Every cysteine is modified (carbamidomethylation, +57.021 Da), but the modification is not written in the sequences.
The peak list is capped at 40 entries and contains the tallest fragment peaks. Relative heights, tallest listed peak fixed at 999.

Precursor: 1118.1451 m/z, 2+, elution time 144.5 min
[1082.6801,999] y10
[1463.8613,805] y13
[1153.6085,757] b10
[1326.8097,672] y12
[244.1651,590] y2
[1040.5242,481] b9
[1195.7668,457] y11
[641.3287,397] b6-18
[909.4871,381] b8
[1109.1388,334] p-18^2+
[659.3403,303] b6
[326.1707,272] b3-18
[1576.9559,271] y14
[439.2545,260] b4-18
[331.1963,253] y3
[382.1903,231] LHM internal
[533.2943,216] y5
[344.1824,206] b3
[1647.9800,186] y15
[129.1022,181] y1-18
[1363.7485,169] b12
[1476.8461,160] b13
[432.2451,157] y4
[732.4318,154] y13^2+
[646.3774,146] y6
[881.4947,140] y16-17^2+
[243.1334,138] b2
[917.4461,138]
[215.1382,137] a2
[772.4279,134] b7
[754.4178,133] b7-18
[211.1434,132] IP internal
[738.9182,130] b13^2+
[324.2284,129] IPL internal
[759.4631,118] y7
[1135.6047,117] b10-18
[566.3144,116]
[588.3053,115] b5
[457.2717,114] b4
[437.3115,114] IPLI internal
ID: ELTLMALHMIPLILLTTSPK
Conf.: 99%
Formula: C103H179N23O27S2 | Precursor error: -1.2 ppm | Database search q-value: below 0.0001 | Neutral mass: 2234.276 Da | Residues whose order the peaks leave open: E1-L2, P11-L12, P19-K20

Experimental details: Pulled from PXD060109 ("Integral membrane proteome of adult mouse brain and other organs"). Species sampled: Mus musculus. Digestion enzyme: trypsin.